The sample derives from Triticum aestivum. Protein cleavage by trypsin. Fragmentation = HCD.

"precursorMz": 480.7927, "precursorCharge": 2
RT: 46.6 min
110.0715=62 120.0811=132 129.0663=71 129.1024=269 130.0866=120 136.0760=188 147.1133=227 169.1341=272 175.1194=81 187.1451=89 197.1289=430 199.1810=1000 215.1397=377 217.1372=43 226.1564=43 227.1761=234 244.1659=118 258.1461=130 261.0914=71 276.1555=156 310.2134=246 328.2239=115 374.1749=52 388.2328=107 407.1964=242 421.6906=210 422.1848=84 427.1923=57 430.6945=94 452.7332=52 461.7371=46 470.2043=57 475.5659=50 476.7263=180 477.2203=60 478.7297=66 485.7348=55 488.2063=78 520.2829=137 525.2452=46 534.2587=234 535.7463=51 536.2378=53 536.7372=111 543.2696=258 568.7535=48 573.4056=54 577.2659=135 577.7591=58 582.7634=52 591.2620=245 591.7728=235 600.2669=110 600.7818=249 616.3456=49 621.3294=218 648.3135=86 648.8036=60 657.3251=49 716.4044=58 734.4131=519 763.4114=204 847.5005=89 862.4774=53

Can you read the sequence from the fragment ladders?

Precursor (2+) at m/z 480.7927: neutral mass 959.571 Da.

Stepping through the y ions from the C-terminus, beginning from water plus a proton (19.018):
y1 147.1133: +128.0955 = K
y2 276.1555: +129.0422 = E
y3 407.1964: +131.0409 = M
y4 520.2829: +113.0865 = L/I
y5 621.3294: +101.0465 = T
y6 734.4131: +113.0837 = L/I
y7 847.5005: +113.0874 = L/I
Interval from the last y ion to the full peptide (MH+): 113.08 = L/I

LILTLMEK, calculated mass 959.573 Da, is the peptide that was matched. Telling L from I takes more than these masses.

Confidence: high
Ions assigned:
y1-H2O: 129.1024
y1-NH3: 130.0866
y1: 147.1133
a2: 199.1810
b2: 227.1761
y2-H2O: 258.1461
y2: 276.1555
int(ILT-H2O): 310.2134
int(ILT): 328.2239
int(LME): 374.1749
y3: 407.1964
y4: 520.2829
y5: 621.3294
y6-H2O: 716.4044
y6: 734.4131
y7: 847.5005